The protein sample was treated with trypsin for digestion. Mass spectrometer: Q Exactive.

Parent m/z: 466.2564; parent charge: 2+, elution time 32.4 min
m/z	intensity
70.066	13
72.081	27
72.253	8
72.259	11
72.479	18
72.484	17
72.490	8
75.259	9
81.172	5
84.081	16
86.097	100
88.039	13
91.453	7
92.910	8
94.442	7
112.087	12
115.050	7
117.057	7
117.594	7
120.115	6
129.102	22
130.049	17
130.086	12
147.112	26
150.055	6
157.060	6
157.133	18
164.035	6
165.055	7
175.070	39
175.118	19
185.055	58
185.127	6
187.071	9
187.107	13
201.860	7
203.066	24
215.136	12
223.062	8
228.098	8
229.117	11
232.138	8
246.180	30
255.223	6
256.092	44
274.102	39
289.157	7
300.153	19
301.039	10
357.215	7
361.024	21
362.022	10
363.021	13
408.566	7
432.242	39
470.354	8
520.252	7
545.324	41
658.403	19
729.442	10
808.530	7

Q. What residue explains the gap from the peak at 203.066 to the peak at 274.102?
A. Observed 71.036, residue mass 71.037, matched to alanine (A).

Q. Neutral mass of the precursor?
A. 930.498 Da, calculated as (m/z − 1.00728) × 2.

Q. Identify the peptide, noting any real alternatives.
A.
1) DSAIIGEVK	0.99

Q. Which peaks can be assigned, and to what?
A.
72.081  Imm-V
84.081  Imm-K-NH3
86.097  Imm-L/I
88.039  a1
129.102  y1-H2O
130.086  y1-NH3
147.112  y1
157.133  internal AI-CO
175.070  a2
185.055  b2-H2O
185.127  internal AI
187.071  internal GE
203.066  b2
229.117  internal EV
246.180  y2
256.092  b3-H2O
274.102  b3
300.153  internal IGE
357.215  y3-H2O
432.242  y4
545.324  y5
658.403  y6
729.442  y7

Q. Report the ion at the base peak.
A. The signal at m/z 86.097 is annotated Imm-L/I: the immonium ion of leucine or isoleucine.

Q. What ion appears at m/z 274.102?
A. m/z: 274.102 | Ion: b3 | Description: the first 3 residues (DSA), charge 1+

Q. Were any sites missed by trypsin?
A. No.